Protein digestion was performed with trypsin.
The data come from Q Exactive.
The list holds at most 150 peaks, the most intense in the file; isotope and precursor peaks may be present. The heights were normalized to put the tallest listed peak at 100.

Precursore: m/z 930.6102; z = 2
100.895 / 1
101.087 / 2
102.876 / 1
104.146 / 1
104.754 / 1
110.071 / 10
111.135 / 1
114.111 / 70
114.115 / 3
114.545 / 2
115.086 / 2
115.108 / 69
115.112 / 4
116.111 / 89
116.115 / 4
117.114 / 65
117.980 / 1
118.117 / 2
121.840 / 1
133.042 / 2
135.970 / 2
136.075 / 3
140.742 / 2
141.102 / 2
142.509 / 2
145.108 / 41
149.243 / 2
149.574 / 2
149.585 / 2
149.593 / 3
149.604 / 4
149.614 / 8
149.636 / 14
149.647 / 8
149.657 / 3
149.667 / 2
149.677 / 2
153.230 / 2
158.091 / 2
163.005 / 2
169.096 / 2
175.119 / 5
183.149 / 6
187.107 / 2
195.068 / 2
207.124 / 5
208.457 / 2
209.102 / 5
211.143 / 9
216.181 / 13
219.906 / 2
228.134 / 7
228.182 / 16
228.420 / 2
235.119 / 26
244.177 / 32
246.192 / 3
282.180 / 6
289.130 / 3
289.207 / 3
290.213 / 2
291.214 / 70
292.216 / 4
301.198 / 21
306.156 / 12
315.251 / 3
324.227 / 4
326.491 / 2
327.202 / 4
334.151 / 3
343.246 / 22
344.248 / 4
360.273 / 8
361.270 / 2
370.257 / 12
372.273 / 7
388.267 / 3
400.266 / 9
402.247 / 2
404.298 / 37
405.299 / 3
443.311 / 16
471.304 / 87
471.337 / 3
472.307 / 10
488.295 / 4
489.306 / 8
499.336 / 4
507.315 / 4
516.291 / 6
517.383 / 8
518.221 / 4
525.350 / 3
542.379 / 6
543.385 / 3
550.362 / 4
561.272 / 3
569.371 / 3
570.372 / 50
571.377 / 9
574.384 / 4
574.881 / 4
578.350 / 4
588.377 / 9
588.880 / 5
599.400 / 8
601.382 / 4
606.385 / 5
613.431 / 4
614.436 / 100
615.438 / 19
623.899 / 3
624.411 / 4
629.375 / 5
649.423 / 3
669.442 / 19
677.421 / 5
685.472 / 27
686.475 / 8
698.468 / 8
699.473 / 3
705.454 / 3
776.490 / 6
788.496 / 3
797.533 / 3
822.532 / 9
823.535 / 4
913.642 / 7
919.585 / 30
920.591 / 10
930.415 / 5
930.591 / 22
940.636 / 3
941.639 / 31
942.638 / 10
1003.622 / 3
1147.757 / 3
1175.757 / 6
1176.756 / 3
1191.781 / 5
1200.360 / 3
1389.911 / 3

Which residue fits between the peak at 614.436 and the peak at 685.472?
Gap 71.036: alanine (A), residue mass 71.037.

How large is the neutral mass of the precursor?
1859.206 Da, which is the difference m/z − 1.00728 multiplied by 2.

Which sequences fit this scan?
[+144.1021]-VVQVVK[+144.1021]PHAPLIK[+144.1021]
Chance of being right: 0.99

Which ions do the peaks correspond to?
110.071,imm(H)
114.111,tag reporter
114.115,tag reporter
115.108,tag reporter
115.112,tag reporter
116.111,tag reporter
116.115,tag reporter
117.114,tag reporter
118.117,tag reporter 13C
141.102,internal AP-CO
145.108,cleaved tag
169.096,internal AP
183.149,internal PL-CO
207.124,internal PH-CO
209.102,internal HA
211.143,internal PL
216.181,a1
228.134,internal VQ
235.119,internal PH
244.177,b1
282.180,internal APL
291.214,y1
292.216,y1 13C
306.156,internal PHA
315.251,a2
324.227,internal PLI
327.202,internal VQV
343.246,b2
344.248,b2 13C
370.257,internal K[+144.1021]P
372.273,internal VK[+144.1021]
404.298,y2
405.299,y2 13C
443.311,a3
471.304,b3
472.307,b3 13C
507.315,internal K[+144.1021]PH
516.291,internal PHAPL
517.383,y3
542.379,a4
543.385,a4 13C
570.372,b4
571.377,b4 13C
578.350,internal K[+144.1021]PHA
588.377,b8++
588.880,b8++ 13C
599.400,internal QVVK[+144.1021]
606.385,internal VK[+144.1021]PH
614.436,y4
615.438,y4 13C
623.899,b9++
629.375,internal PHAPLI
669.442,b5
685.472,y5
686.475,y5 13C
822.532,y6
823.535,y6 13C
913.642,a6
919.585,y7
920.591,y7 13C
941.639,b6
942.638,b6 13C
1147.757,a8
1175.757,b8
1176.756,b8 13C
1191.781,y8
1389.911,y10

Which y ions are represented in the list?
y1, y2, y3, y4, y5, y6, y7, y8 and y10.

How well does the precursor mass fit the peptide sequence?
The calculated m/z equals 930.6116; accordingly, the error equals -1.5 ppm.

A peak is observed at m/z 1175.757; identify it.
The identity of the m/z 1175.757 peak is b8: the first 8 residues (VVQVVKPH), charge 1+.